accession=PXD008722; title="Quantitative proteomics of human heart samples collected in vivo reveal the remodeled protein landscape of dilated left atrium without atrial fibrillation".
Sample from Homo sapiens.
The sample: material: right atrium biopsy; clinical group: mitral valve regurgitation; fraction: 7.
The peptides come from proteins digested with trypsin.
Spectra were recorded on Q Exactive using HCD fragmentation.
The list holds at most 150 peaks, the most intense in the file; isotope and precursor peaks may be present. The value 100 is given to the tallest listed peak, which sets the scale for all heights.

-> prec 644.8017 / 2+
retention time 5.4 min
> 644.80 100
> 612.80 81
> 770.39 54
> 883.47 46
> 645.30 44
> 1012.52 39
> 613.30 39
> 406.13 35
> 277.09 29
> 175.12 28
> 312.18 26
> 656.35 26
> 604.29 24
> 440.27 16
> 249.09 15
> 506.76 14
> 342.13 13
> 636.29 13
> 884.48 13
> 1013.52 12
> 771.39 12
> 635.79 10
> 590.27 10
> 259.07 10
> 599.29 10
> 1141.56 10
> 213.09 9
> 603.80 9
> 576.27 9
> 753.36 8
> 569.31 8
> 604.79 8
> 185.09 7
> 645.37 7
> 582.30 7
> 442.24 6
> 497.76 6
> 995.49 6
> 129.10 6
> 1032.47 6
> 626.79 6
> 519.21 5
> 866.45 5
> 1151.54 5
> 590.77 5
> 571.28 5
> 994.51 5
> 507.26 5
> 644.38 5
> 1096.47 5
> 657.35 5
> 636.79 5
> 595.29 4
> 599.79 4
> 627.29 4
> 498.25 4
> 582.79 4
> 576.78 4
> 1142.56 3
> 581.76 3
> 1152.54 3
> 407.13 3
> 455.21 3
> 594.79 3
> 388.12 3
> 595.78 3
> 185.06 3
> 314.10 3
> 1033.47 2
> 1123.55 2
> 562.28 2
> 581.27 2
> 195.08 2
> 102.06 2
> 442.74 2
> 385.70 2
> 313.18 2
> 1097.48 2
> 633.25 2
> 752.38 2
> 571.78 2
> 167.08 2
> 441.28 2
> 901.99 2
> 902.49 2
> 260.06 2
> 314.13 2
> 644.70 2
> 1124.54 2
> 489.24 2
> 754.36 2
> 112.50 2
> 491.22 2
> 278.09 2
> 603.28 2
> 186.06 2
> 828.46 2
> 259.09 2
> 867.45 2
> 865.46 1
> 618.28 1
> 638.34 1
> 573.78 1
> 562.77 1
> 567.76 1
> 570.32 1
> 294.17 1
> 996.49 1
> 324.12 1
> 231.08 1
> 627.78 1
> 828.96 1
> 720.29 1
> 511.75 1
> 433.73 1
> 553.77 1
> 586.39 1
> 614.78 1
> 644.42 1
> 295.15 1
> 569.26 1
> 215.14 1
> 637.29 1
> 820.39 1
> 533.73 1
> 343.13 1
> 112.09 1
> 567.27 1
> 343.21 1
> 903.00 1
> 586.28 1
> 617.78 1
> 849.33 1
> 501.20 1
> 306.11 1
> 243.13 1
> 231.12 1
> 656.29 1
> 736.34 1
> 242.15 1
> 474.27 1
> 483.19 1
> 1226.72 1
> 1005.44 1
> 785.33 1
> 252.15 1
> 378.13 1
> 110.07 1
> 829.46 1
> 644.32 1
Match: M[Oxidation]EELNSEKHR [secure]
Modifications: oxidation on M1; Calculated mass: 1287.5877 Da; Precursor mass error: +0.9 ppm; Matched intensity: 79%; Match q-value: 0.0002; Protein's organism: Homo sapiens; Measured neutral mass: 1287.589 Da; Residues whose order the peaks leave open: none
What each peak is: [(102.06, "imm(E)"), (110.07, "imm(H)"), (112.09, "imm(R-NH3)"), (175.12, "y1"), (213.09, "b2-CH4SO"), (215.14, "internal EL-CO"), (243.13, "internal EL"), (249.09, "a2"), (259.07, "b2-H2O"), (259.09, "internal EE"), (277.09, "b2"), (278.09, "b2 isotope"), (294.17, "y2-H2O"), (295.15, "y2-NH3"), (312.18, "y2"), (313.18, "y2 isotope"), (342.13, "b3-CH4SO"), (343.13, "b3-CH4SO isotope"), (378.13, "a3"), (385.70, "y6(2+)"), (388.12, "b3-H2O"), (406.13, "b3"), (407.13, "b3 isotope"), (433.73, "y7-NH3(2+)"), (440.27, "y3"), (441.28, "y3 isotope"), (442.24, "y7(2+)"), (442.74, "y7(2+) isotope"), (455.21, "b4-CH4SO"), (491.22, "a4"), (497.76, "y8-H2O(2+)"), (498.25, "y8-H2O(2+) isotope"), (501.20, "b4-H2O"), (506.76, "y8(2+)"), (507.26, "y8(2+) isotope"), (519.21, "b4"), (562.28, "y9-H2O(2+)"), (562.77, "y9-H2O(2+) isotope"), (569.26, "b5-CH4SO"), (569.31, "y4"), (570.32, "y4 isotope"), (571.28, "y9(2+)"), (571.78, "y9(2+) isotope"), (612.80, "prec-CH4SO(2+)"), (613.30, "prec-CH4SO(2+) isotope"), (633.25, "b5"), (635.79, "prec-H2O(2+)"), (636.29, "prec-NH3(2+)"), (636.79, "prec-NH3(2+) isotope"), (637.29, "prec-NH3(2+) 2nd isotope"), (638.34, "y5-H2O"), (644.80, "prec(2+)"), (645.30, "prec(2+) isotope"), (656.29, "b6-CH4SO"), (656.35, "y5"), (657.35, "y5 isotope"), (720.29, "b6"), (752.38, "y6-H2O"), (753.36, "y6-NH3"), (754.36, "y6-NH3 isotope"), (770.39, "y6"), (771.39, "y6 isotope"), (785.33, "b7-CH4SO"), (849.33, "b7"), (865.46, "y7-H2O"), (866.45, "y7-NH3"), (867.45, "y7-NH3 isotope"), (883.47, "y7"), (884.48, "y7 isotope"), (994.51, "y8-H2O"), (995.49, "y8-NH3"), (996.49, "y8-NH3 isotope"), (1012.52, "y8"), (1013.52, "y8 isotope"), (1096.47, "b9-H2O"), (1097.48, "b9-H2O isotope"), (1123.55, "y9-H2O"), (1124.54, "y9-H2O isotope"), (1141.56, "y9"), (1142.56, "y9 isotope")]